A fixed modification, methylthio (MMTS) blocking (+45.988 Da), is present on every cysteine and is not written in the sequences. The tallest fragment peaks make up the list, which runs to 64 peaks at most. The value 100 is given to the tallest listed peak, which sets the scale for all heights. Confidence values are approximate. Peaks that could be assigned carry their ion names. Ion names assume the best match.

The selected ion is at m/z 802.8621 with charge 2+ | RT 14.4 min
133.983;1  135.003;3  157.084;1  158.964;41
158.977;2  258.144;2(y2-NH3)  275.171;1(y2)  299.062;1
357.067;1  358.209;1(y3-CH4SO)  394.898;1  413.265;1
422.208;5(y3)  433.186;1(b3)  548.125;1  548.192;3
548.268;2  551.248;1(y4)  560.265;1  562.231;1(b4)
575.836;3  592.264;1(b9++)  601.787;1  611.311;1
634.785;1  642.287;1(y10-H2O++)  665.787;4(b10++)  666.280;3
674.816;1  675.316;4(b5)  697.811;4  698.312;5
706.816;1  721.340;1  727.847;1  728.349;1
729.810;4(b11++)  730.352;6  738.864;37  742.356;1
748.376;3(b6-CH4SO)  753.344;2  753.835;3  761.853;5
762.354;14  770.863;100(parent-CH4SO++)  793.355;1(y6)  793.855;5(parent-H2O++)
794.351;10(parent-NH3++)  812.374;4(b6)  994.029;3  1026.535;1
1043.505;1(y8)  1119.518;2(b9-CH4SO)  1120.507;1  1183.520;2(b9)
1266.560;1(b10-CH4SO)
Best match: RM(ox)EELHNQEM(ox)QK - very strong, 99%
Calculated monoisotopic mass: 1603.7083 Da
Precursor mass error: +0.9 ppm
Bonds covered: 8 of 11
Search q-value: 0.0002
Protein match: Splicing factor, proline- and glutamine-rich (SFPQ, P23246)
Residues: 548-559
Stretches of unproven order: R1-E3, N7-Q8

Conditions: Sample from Homo sapiens. The digesting enzyme was trypsin. Data were collected with HCD fragmentation on Q Exactive.